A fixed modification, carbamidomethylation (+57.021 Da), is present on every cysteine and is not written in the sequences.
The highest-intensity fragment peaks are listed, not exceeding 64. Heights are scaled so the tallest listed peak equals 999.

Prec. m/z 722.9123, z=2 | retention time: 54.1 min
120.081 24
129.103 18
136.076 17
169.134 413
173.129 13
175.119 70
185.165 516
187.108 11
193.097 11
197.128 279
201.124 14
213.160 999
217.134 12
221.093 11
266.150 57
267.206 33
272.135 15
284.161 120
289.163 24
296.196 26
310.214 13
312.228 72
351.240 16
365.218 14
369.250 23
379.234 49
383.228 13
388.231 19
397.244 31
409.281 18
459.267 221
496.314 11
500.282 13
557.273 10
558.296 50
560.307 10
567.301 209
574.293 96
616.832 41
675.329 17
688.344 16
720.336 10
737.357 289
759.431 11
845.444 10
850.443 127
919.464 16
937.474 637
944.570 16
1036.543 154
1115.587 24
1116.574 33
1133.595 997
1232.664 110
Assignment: IVVPVSIYDAVNR (99%)
Mods: none
Theoretical neutral mass: 1443.8086 Da
Error: +1.0 ppm
Source protein: Tellurium resistance protein (FRAAL0606, Q0RT23)
Location: 110-122
What each peak is: 136.08 = immonium Y, 169.13 = int VP-CO, 173.13 = int SI-CO, 175.12 = y1, 185.17 = a2, 187.11 = int VS, 197.13 = int VP, 201.12 = int SI, 213.16 = b2, 266.15 = int PVS-H2O, 272.14 = y2-NH3, 284.16 = int PVS, 289.16 = y2, 296.20 = int VVP, 312.23 = b3, 383.23 = int VPVS, 388.23 = y3, 397.24 = int PVSI, 409.28 = b4, 459.27 = y4, 557.27 = y5-NH3, 558.30 = y10-H2O^2, 560.31 = int PVSIY, 567.30 = y10^2, 574.29 = y5, 616.83 = y11^2, 720.34 = y6-NH3, 737.36 = y6, 850.44 = y7, 919.46 = y8-H2O, 937.47 = y8, 1036.54 = y9, 1115.59 = y10-H2O, 1116.57 = y10-NH3, 1133.60 = y10, 1232.66 = y11

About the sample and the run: Sample species: Frankia alni ACN14a. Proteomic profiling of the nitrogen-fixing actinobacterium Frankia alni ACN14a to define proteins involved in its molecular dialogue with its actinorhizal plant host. Recorded for this sample: strain: ACN14a. The proteins had been digested by trypsin. The mass spectrometer used for acquisition was Q Exactive.